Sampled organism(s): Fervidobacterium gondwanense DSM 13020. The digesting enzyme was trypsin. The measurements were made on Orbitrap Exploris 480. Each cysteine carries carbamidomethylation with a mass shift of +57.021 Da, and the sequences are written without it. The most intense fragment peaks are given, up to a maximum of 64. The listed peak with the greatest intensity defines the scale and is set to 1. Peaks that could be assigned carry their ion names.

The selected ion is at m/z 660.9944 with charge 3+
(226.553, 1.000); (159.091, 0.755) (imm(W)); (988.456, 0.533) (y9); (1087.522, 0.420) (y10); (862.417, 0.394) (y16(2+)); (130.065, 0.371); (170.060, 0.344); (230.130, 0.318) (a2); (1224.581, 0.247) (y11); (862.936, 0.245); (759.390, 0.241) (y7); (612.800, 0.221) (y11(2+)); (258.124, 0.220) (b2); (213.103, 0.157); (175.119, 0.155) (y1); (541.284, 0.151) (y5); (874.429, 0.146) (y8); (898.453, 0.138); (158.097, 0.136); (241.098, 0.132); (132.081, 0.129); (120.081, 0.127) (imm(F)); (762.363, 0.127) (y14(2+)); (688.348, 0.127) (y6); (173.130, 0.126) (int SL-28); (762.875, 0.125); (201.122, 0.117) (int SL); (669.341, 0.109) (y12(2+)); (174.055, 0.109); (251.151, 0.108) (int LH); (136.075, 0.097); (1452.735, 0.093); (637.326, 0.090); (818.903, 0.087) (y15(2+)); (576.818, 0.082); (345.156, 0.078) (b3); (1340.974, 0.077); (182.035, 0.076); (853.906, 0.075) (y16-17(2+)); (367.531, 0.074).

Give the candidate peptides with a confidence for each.
WASLADLHVNDAFGTAHR, firm

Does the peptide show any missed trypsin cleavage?
Zero.

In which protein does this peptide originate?
Phosphoglycerate kinase (pgk, A0A1M7T5Y9), residues 134 to 151.

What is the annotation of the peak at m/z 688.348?
At m/z 688.348: y6, corresponding to the last 6 residues (FGTAHR), charge 1+.

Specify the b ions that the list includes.
b2 and b3.